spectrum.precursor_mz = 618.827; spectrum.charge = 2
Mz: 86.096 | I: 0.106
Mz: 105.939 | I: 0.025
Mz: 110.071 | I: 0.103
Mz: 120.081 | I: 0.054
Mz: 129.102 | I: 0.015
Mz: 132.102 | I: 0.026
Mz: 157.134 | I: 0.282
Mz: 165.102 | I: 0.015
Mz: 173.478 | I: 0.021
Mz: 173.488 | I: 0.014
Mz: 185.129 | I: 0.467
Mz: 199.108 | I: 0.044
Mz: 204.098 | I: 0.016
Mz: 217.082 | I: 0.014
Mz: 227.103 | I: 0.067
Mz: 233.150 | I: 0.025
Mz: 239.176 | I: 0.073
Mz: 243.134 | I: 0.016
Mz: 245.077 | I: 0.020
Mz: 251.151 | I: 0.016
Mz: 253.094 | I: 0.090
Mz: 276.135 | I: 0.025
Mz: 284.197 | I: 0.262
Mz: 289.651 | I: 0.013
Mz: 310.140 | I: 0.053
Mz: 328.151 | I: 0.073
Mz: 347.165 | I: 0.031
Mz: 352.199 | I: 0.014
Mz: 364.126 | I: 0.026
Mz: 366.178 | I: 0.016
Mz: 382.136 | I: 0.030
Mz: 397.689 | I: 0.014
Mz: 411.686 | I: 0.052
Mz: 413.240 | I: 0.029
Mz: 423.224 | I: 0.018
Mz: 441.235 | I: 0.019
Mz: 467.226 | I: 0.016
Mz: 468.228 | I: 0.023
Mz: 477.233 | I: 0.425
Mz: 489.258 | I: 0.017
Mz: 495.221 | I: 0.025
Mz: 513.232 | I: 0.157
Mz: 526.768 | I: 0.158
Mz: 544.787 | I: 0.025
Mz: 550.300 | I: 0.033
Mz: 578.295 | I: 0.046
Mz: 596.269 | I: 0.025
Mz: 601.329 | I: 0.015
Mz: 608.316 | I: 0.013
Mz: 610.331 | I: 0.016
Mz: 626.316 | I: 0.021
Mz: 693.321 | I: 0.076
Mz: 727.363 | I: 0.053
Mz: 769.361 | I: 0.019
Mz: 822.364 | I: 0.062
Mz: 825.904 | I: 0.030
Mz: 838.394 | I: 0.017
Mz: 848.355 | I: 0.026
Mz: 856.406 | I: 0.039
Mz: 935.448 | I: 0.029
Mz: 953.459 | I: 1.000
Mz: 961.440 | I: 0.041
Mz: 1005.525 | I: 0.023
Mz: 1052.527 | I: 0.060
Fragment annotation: 86.10 imm. L/I, 110.07 imm. H, 132.10 y1, 157.13 a2, 185.13 b2, 199.11 internal PE-CO, 217.08 internal DE-CO, 227.10 internal PE, 243.13 y2-H2O, 245.08 internal DE, 251.15 internal IH, 253.09 internal HD, 284.20 b3, 310.14 internal PET-H2O, 328.15 internal PET, 352.20 internal TIH, 364.13 internal HDE-H2O, 366.18 internal IHD, 382.14 internal HDE, 441.24 internal PETI, 467.23 internal TIHD, 468.23 y8-H2O^2, 477.23 y8^2, 495.22 y4-H2O, 513.23 y4, 526.77 y9^2, 578.30 internal PETIH, 626.32 y5, 693.32 internal PETIHD, 727.36 y6, 838.39 y7-H2O, 856.41 y7, 935.45 y8-H2O, 953.46 y8, 1052.53 y9
Leading candidate: ALVPETIHDEL [0.99]
Bonds covered: 7 of 10; Measured neutral mass: 1235.639 Da

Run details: The sample originates from Homo sapiens. These are peptides measured without any protease digest. MS/MS on Orbitrap Fusion, fragmentation by HCD.